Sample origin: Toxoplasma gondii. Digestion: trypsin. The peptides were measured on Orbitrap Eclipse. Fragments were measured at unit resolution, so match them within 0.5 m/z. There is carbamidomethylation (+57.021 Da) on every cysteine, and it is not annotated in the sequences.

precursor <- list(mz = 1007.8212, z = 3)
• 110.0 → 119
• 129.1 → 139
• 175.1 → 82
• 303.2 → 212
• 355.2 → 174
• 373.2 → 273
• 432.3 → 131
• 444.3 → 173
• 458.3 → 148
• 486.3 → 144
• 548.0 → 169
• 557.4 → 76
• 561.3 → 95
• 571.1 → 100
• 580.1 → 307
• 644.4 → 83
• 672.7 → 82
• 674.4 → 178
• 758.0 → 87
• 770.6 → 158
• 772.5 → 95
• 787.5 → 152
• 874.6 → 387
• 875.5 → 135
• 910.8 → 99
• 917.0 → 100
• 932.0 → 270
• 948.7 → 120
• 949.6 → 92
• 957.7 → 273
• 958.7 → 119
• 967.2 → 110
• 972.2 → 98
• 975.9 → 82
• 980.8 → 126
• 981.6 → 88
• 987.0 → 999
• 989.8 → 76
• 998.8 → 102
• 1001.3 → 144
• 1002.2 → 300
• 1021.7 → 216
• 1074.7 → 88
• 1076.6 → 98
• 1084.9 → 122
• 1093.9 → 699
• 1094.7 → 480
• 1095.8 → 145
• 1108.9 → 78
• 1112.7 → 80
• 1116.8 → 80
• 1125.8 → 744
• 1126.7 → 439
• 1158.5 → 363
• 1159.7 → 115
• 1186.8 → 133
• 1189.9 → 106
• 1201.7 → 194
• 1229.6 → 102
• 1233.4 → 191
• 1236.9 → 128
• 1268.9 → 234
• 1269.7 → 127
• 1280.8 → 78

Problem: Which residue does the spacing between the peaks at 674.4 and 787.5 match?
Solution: That is a gap of 113.1, so it matches leucine or isoleucine (L/I) (residue mass 113.1).

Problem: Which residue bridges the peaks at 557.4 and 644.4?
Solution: Delta = 87.0; match: serine (S) (residue mass 87.0).

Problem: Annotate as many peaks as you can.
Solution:
175.1,y1
303.2,y2
432.3,y3
561.3,y4
674.4,y5
787.5,y6
874.6,y7
1021.7,y8
1158.5,y9
580.1,y9++
948.7,y16++
1125.8,y19++
1189.9,y20++
1233.4,y21++
1268.9,y22++
373.2,b4
486.3,b5
557.4,b6
644.4,b7
772.5,b8
1001.3,b19++
1074.7,b20++
1116.8,y19-H2O++
355.2,b4-H2O
1002.2,prec-H2O+++
110.0,Imm-H
875.5,y7 isotope
1159.7,y9 isotope

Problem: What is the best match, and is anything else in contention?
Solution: IDSGIASKPQESETFSSVHM[+15.9949]SILEEQR
Confidence: confident, 99%

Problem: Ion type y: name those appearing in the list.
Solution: y1, y2, y3, y4, y5, y6, y7, y8, y9, y16, y19, y20, y21 and y22.